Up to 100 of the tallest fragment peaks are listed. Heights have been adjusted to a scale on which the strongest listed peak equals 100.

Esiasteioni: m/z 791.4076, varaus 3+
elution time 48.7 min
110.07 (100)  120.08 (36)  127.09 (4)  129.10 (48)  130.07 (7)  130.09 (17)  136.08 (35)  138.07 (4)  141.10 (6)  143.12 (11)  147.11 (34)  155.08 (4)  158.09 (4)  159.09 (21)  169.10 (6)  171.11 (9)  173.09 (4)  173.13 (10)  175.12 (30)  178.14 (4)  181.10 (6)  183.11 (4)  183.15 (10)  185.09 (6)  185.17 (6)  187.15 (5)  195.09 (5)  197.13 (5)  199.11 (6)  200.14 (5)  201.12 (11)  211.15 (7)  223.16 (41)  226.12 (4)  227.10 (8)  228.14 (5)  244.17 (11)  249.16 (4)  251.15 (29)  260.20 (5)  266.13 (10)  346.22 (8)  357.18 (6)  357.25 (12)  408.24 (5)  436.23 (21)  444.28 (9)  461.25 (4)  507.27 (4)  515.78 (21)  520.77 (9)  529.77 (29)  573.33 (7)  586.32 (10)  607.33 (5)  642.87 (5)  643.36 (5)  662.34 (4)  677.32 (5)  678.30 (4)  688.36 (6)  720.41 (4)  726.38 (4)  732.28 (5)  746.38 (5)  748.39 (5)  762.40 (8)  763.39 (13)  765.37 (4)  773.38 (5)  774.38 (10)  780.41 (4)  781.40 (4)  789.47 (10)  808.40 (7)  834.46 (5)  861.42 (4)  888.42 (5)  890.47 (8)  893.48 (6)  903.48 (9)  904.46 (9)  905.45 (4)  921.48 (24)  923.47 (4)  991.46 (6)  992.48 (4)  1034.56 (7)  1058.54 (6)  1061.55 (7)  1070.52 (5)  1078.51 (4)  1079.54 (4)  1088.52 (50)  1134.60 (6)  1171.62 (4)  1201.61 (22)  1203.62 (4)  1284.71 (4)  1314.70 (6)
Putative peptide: HILNELNSHILPSTDDESPLK (firm)
Formula: C103H166N28O36; Mass error: -0.4 ppm; Matched intensity: 55%; Backbone bonds with an ion: 15 of 20; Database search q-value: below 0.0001; Neutral mass: 2371.201 Da; Order taken from the database: H1-I2, L3-E5, S13-D15
Annotation:
imm H: 110.07
y10: 1088.52
y1-H2O: 129.10
a2: 223.16
y1: 147.11
b9++: 529.77
b2: 251.15
b8: 921.48
y11: 1201.61
y1-NH3: 130.09
y3: 357.25
b10++: 586.32
int. LP-CO: 183.15
y4: 444.28
b8-H2O: 903.48
b9-H2O++: 520.77
b8-NH3: 904.46
b3-H2O: 346.22
int. LP: 211.15
y5: 573.33
y19++: 1061.55
b9: 1058.54
int. LNE: 357.18
y9: 991.46
y12: 1314.70
y6: 688.36
a8: 893.48
int. PS: 185.09
b7: 834.46
b5: 607.33
y10-H2O: 1070.52
y2: 260.20
int. LN-CO: 200.14
b11++: 642.87
int. LN: 228.14
y13++: 726.38
b11: 1284.71
b10: 1171.62
b8++: 461.25
b6: 720.41

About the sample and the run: The protein sample was treated with trypsin for digestion. Precursors were fragmented using HCD.